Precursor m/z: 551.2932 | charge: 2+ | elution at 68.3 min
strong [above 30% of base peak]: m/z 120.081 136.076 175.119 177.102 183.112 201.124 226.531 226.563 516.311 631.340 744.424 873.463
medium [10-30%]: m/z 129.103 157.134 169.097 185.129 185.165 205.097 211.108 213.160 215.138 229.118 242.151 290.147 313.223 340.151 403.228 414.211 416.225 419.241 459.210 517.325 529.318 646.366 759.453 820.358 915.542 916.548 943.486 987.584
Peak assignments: 175.119 -> y1; 290.147 -> y2; 403.228 -> y3; 516.311 -> y4; 631.340 -> y5; 744.424 -> y6; 873.463 -> y7; 229.118 -> b2; 211.108 -> b2-H2O; 340.151 -> b3-H2O; 201.124 -> a2
Assignment: EVELDLLDR (prob. 99%)
Mods: none
Molecular formula: C47H80N12O18
Monoisotopic mass: 1100.5714 Da
Error: +0.4 ppm
Matched intensity: 37%
From protein: glycine--tRNA ligase (FOMPIDRAFT_1112855, S8EPC4)
Residues: 295-303
Precursor neutral mass: 1100.572 Da

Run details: The sample was obtained from Fomitopsis pinicola. Digest: trypsin. Measured on Orbitrap Exploris 480.